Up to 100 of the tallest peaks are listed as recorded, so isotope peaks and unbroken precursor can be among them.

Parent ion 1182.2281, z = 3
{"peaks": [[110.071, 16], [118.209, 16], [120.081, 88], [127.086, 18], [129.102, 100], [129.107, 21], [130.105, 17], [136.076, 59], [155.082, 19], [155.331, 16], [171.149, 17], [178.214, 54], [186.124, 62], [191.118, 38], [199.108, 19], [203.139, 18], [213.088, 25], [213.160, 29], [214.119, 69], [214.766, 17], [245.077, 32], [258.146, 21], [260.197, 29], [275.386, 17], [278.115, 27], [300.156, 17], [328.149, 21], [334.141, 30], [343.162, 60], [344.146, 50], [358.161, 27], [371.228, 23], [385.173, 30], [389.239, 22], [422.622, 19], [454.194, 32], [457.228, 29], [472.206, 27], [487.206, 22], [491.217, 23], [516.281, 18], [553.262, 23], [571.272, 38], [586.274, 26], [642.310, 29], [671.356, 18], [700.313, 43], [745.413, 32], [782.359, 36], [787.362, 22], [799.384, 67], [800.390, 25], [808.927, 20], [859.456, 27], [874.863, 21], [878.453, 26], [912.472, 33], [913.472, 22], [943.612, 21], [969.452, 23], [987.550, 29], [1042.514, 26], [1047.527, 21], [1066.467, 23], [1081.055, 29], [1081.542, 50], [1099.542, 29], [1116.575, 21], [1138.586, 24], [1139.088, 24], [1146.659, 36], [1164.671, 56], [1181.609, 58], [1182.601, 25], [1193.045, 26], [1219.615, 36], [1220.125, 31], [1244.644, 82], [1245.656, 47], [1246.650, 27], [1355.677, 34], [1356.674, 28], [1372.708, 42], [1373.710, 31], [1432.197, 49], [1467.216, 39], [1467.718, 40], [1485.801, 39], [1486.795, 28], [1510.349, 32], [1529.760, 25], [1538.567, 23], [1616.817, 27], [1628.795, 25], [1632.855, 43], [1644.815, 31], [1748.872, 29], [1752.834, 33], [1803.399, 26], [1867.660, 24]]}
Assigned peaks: no assignments
Rank 1: none found
Observed mass: 3543.662 Da

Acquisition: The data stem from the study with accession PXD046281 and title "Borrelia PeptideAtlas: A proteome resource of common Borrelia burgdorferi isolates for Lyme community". In terms of species, the sample is from Borreliella burgdorferi. The sample: run type: fraction series; strain: B31-5A4; extract: total proteome, high pH reversed-phase fractionation; fraction: fraction 3.